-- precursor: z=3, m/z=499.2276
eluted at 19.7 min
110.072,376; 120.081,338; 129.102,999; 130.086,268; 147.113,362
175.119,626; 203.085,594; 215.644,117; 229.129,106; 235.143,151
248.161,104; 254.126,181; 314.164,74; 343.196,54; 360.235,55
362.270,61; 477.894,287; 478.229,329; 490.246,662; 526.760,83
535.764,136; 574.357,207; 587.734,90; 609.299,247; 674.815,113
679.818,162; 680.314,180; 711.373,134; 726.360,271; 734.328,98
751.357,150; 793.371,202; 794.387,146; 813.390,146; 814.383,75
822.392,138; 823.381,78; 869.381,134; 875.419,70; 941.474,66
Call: M[Oxidation]MFEKGEHNQTK
Posterior probability: 80%
Other candidates: MM[Oxidation]FEKGEHNQTK 20%
The fragments leave the site open.
Protein: LIM domain and actin-binding protein 1 (Lima1, Q9ERG0); Residues: 199-210; Organism: Mus musculus; Neutral mass: 1494.661 Da
Fragment annotation for the leading candidate:
110.07: immonium H
120.08: immonium F
129.10: y1-H2O+
130.09: y1-NH3+
147.11: y1+
248.16: y2+
314.16: y5++
477.89: p-CH4SO+++
478.23: p-CH4SO+++ isotope
526.76: y9-H2O++
535.76: y9++
609.30: y10++
674.82: y11++
813.39: y7+
941.47: y8+

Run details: Biological source: Mus musculus. Experimental condition: material: nuclear extract; extract: GFP-trap immunoprecipitate. Proteins were proteolysed with trypsin. Peptides were fragmented with HCD and the spectra were recorded on Q Exactive HF-X.